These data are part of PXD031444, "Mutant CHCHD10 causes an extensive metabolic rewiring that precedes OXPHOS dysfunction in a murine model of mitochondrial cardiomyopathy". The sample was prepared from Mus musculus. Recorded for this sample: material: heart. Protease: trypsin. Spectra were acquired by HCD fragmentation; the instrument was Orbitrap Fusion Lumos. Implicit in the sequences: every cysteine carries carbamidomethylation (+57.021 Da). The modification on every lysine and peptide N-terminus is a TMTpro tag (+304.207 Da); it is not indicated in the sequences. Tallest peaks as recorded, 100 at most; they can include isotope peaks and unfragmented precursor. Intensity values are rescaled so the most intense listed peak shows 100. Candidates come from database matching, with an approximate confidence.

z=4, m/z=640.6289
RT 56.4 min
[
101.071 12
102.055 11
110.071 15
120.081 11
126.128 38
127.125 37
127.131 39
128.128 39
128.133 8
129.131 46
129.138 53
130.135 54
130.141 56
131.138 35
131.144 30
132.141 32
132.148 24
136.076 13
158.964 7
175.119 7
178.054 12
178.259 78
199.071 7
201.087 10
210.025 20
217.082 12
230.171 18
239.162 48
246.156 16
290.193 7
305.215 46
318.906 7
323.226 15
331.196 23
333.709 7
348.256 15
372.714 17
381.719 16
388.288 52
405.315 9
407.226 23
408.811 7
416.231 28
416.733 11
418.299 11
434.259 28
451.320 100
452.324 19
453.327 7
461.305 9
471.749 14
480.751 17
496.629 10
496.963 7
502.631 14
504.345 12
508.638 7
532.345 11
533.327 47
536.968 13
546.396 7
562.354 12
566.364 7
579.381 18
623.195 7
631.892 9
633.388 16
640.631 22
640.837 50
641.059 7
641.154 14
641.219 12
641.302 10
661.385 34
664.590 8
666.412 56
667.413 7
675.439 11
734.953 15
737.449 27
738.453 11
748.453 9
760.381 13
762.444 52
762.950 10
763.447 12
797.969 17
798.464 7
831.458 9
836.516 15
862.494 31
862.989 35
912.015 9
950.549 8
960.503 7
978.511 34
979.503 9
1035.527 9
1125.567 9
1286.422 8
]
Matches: {"EVQTSELKAEVASQK": 0.99}
Mods: only the fixed ones
Formula: C93[13C]21H194N22[15N]6O36
Monoisotopic mass: 2558.4737 Da
Precursor mass error: +5.0 ppm
Intensity explained: 56%
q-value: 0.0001
Source protein: Band 4.1-like protein 2 (Epb41l2, O70318)
Protein positions: 189-203
Protein's organism: Mus musculus
Measured neutral mass: 2558.486 Da
Residues whose order the peaks leave open: T4-E6, K8-A9
Fragment ions: 451.32 (y1), 130.14 (reporter), 666.41 (y3), 130.14 (reporter), 129.14 (reporter), 533.33 (b2), 129.13 (reporter), 305.22 (whole tag), 128.13 (reporter), 127.13 (reporter), 126.13 (reporter), 127.13 (reporter), 131.14 (reporter), 862.99 (b10²⁺ M+1), 661.39 (b3), 978.51 (b6), 132.14 (reporter), 862.49 (b10²⁺), 131.14 (reporter), 434.26 (b1), 737.45 (y4), 132.15 (reporter), 640.63 (parent⁴⁺), 452.32 (y1 M+1), 579.38 (y2), 797.97 (b9²⁺), 633.39 (a3), 734.95 (y8²⁺), 836.52 (y5), 101.07 (imm. Q), 562.35 (y2-NH3), 102.06 (imm. E), 675.44 (int ELK), 738.45 (y4 M+1), 831.46 (b5-H2O), 912.02 (b11²⁺), 128.13 (reporter), 290.19 (y2²⁺), 960.50 (b6-H2O), 667.41 (y3 M+1), 453.33 (y1 M+2), 333.71 (y3²⁺)